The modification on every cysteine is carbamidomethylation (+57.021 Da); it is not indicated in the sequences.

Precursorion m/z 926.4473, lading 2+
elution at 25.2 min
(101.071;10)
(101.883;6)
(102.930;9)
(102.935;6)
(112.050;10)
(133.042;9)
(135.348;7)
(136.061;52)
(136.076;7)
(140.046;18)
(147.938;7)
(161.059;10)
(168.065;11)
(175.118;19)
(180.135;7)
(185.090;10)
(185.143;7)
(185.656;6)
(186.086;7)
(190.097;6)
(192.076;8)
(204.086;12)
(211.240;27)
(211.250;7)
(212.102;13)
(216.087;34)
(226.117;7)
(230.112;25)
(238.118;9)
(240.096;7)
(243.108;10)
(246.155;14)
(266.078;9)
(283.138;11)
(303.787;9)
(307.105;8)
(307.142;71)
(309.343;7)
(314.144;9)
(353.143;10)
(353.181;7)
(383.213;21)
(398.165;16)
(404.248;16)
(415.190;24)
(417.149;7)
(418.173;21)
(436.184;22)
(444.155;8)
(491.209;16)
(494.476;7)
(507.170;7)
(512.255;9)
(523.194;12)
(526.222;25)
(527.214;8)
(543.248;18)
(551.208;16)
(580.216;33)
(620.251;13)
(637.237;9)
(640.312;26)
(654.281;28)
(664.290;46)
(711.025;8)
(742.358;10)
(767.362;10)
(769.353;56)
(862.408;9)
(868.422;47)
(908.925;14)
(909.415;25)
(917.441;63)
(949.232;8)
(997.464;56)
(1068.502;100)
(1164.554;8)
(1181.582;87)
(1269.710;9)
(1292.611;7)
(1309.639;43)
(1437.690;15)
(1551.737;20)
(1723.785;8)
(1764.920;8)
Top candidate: QTANQQLAEVEQEHAR
Estimated probability: 0.99
Mods: none
Theoretical neutral mass: 1850.8871 Da
Mass error: -3.8 ppm
Explained intensity: 51%
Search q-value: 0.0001
Source protein: Rootletin-like isoform X1 (LOC116290534, A0A6P8HCS5)
Location: 1984-1999
Precursor neutral mass: 1850.880 Da
Termini: one end was not made by the enzyme
Stretches of unproven order: Q1-T2
Assigned peaks: a1 = 101.07 | y1 = 175.12 | int(AN) = 186.09 | b2-H2O = 212.10 | b2 = 230.11 | int(NQ) = 243.11 | y2 = 246.16 | b3-H2O = 283.14 | int(ANQ) = 314.14 | y3 = 383.21 | b4-NH3 = 398.17 | b4 = 415.19 | y4 = 512.26 | b5-NH3 = 526.22 | b5 = 543.25 | y5 = 640.31 | b6-NH3 = 654.28 | b7-NH3 = 767.36 | y6 = 769.35 | y7 = 868.42 | precursor-H2O^2 = 917.44 | y8 = 997.46 | y9 = 1068.50 | y10-NH3 = 1164.55 | y10 = 1181.58 | y11-NH3 = 1292.61 | y11 = 1309.64 | y12 = 1437.69 | y13 = 1551.74

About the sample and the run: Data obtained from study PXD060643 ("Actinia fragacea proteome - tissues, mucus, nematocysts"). Sample source (organism): Actinia fragacea. The sample: extract: SDT buffer protein extract, trypsin digest. Digestion was done with trypsin. The spectra come from Q Exactive HF, and fragmentation was by HCD.